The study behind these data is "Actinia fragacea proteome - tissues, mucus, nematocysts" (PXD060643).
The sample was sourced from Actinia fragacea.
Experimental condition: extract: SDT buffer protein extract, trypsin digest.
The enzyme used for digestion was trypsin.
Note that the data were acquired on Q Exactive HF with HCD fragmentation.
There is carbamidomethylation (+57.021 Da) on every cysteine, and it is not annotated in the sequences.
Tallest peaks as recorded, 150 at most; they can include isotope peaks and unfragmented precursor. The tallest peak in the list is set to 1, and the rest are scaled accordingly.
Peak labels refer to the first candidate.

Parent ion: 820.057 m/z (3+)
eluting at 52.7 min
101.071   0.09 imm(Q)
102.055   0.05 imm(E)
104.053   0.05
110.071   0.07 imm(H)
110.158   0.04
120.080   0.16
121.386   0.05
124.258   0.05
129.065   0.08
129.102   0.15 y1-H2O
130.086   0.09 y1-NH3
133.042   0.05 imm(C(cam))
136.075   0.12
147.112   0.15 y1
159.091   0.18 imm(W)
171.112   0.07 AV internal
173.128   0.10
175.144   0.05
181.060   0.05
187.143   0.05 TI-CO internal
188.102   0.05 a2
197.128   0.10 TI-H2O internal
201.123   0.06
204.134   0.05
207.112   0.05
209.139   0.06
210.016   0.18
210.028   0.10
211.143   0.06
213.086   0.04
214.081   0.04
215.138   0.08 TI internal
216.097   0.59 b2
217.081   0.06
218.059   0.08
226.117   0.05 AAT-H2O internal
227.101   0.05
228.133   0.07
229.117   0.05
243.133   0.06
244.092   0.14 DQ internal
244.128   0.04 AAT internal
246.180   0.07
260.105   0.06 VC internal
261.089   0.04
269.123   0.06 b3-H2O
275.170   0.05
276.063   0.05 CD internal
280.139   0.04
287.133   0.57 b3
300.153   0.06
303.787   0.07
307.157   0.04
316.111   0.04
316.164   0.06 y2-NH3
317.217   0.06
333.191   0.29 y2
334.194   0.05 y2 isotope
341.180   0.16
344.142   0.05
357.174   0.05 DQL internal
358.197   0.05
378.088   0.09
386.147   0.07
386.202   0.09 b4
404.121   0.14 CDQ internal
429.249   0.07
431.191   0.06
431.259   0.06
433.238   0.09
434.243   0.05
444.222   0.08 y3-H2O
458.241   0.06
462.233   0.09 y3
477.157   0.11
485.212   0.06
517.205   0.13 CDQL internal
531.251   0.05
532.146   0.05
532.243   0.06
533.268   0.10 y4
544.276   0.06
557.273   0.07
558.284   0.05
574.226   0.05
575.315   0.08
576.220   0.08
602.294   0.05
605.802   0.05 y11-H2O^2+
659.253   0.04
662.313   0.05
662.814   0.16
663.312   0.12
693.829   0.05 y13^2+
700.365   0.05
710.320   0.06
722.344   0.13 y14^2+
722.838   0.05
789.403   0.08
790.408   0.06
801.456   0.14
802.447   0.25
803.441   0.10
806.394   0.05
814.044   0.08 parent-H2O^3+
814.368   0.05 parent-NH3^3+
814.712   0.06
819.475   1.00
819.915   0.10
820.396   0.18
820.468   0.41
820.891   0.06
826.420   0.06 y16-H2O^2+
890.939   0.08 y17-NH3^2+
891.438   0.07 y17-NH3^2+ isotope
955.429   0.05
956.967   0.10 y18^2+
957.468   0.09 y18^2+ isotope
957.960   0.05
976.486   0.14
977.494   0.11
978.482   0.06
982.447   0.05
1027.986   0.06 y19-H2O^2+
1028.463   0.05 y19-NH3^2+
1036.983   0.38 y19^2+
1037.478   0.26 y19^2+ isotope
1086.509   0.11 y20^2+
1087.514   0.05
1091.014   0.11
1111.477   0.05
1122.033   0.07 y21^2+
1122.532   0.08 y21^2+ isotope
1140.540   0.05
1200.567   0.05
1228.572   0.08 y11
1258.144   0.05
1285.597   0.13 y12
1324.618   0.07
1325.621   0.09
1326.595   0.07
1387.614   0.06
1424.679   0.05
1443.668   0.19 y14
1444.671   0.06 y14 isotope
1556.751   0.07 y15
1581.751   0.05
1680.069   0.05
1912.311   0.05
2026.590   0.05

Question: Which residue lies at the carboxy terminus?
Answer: Lysine (K)

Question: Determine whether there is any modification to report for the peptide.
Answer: No reportable modification.

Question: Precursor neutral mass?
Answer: (m/z − 1.00728) × 3 = 2457.149 Da.

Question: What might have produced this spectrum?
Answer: TNAVCDQLIGTGHSDAATIAEWK
Assignment confidence: 99%

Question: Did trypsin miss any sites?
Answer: The peptide contains none.